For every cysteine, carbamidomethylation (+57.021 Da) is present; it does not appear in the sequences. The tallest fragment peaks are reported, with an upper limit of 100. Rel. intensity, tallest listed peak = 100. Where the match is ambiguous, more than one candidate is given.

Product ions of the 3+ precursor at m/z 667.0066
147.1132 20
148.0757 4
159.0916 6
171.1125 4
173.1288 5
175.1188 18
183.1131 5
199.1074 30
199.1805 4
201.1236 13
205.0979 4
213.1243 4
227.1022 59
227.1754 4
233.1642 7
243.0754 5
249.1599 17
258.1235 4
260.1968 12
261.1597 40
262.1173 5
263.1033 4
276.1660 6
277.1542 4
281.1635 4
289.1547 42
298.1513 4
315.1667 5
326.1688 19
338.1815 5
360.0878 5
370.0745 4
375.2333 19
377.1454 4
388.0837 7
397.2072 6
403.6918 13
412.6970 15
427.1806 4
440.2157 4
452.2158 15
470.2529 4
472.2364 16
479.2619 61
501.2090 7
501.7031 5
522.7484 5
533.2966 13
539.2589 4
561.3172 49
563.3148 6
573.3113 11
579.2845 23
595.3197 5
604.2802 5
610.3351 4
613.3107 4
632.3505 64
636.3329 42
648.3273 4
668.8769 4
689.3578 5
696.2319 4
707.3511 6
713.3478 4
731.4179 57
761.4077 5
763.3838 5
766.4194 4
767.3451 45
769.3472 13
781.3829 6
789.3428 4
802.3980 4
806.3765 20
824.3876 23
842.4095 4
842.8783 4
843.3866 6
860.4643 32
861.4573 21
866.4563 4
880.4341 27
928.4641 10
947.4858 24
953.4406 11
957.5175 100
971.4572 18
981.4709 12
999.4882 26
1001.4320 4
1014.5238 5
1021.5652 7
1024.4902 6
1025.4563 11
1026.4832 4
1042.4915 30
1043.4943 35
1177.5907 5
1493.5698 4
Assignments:
175.1188 y1
276.1660 y2
375.2333 y3
561.3172 y4
281.1635 y4^2
632.3505 y5
731.4179 y6
860.4643 y7
957.5175 y8
479.2619 y8^2
539.2589 b4
824.3876 b7
412.6970 b7^2
971.4572 b8
1042.4915 b9
470.2529 y8-H2O^2
806.3765 b7-H2O
403.6918 b7-H2O^2
953.4406 b8-H2O
1024.4902 b9-H2O
1025.4563 b9-NH3
171.1125 internal-VA
173.1288 internal-VT-CO
183.1131 internal-VT-H2O
199.1074 internal-PE-CO
201.1236 internal-VT
227.1022 internal-PE
258.1235 internal-AW
263.1033 internal-DF
326.1688 internal-PEV
338.1815 internal-THV
397.2072 internal-APEV
159.0916 Imm-W
1043.4943 b9 isotope
Suggested sequence: [+43.0058]-EKTHVADFAPEVAWVTR - 0.98
Backbone bonds with an ion: 11 of 16; Protein match: Bifunctional glutamate/proline--tRNA ligase (EPRS1, P07814); Protein positions: 1090-1106; Taxon: Homo sapiens; Measured neutral mass: 1997.998 Da; Order not shown by the fragments: E1-H4, V5-D7

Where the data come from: organism=Homo sapiens. The sample: strain: LoVo. The proteins underwent trypsin digestion. Fragmentation | HCD.